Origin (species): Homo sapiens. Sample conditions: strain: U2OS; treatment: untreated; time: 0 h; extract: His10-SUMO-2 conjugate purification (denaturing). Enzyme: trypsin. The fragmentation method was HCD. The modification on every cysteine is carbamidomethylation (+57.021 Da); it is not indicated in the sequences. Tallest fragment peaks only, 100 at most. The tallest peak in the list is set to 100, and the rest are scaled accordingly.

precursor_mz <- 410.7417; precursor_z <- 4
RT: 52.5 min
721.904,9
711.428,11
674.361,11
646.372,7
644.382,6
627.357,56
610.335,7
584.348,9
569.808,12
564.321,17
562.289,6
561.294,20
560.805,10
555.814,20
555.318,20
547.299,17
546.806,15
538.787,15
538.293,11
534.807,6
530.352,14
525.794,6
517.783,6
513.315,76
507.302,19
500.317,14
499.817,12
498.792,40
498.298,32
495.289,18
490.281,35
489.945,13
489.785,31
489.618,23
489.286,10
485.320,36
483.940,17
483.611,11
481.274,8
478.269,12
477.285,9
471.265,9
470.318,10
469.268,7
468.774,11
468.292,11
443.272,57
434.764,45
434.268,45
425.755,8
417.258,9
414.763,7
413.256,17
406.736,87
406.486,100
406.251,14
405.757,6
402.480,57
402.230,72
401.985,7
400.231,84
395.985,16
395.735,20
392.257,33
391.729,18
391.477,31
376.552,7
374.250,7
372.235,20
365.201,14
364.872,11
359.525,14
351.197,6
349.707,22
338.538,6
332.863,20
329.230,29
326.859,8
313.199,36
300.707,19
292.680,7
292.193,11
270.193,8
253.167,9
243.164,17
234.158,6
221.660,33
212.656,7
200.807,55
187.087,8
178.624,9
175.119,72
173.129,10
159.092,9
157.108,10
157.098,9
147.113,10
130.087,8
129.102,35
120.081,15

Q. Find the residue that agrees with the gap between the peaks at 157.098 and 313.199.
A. Observed 156.101, residue mass 156.101, matched to arginine (R).

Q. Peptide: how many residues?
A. The peptide has 13 residues.

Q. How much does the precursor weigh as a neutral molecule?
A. 1638.938 Da = 4 × (m/z − 1.00728).

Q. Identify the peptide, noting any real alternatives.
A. (carb)-LRSINQGLDRLRR
Estimated probability: 99%

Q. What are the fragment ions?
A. 406.486 = p-NH3++++, 406.736 = p-NH3++++ 13C, 400.231 = b3, 513.315 = b4, 175.119 = y1, 443.272 = y7++, 627.357 = b5, 200.807 = y4+++, 434.268 = y7-H2O++, 434.764 = y7-NH3++, 498.792 = y8-NH3++, 313.199 = b2, 485.320 = a4, 129.102 = a1, 498.298 = y8-H2O++, 349.707 = y5-NH3++, 555.814 = y9-NH3++, 555.318 = y9-H2O++, 372.235 = a3, 300.707 = y4++, 507.302 = y8++, 495.289 = y12+++, 564.321 = y9++, 406.251 = y6-NH3++, 292.193 = y4-NH3++, 157.108 = y1-H2O, 489.286 = b12+++, 157.098 = b1, 471.265 = internal RSIN, 270.193 = internal RL, 610.335 = b5-NH3, 414.763 = y6++, 646.372 = b11-H2O++, 376.552 = y9+++, 338.538 = y8+++, 405.757 = y6-H2O++

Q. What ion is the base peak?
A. At m/z 406.486: p-NH3++++, corresponding to the whole peptide after loss of ammonia.

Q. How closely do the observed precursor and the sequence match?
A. Theoretical m/z = 410.7420, thus error = -0.8 ppm.